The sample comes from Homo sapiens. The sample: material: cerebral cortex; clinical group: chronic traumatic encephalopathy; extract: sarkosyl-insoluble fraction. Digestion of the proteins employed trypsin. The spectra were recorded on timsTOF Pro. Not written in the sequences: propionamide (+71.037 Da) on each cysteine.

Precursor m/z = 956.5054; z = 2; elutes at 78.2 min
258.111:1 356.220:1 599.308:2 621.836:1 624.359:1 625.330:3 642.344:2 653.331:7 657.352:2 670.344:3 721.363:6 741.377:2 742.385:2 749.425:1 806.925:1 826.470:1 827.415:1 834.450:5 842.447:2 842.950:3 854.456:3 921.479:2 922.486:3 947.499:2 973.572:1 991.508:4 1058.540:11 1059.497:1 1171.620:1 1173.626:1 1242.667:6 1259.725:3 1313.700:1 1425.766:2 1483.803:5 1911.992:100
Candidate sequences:
1. VEAEGLAALHSLTACLSR 99%
Theoretical neutral mass: 1910.9884 Da; Matched intensity: 86%; Bonds covered: 10 of 17; Protein match: MMS19 nucleotide excision repair protein homolog (MMS19, Q96T76); Protein positions: 317-334; Taxon: Homo sapiens
Fragment assignments: b6 at 599.308, y11 2+ at 621.836, a7 at 642.344, y12 2+ at 657.352, b7 at 670.344, y6 at 721.363, b8 at 741.377, y15 2+ at 806.925, a9 at 826.470, y7 at 834.450, y16 2+ at 842.447, y16 2+ isotope at 842.950, b9 at 854.456, y8 at 921.479, parent-H2O 2+ at 947.499, b10 at 991.508, y9 at 1058.540, y10 at 1171.620, b12-H2O at 1173.626, y11 at 1242.667, y12 at 1313.700, y14 at 1483.803, parent at 1911.992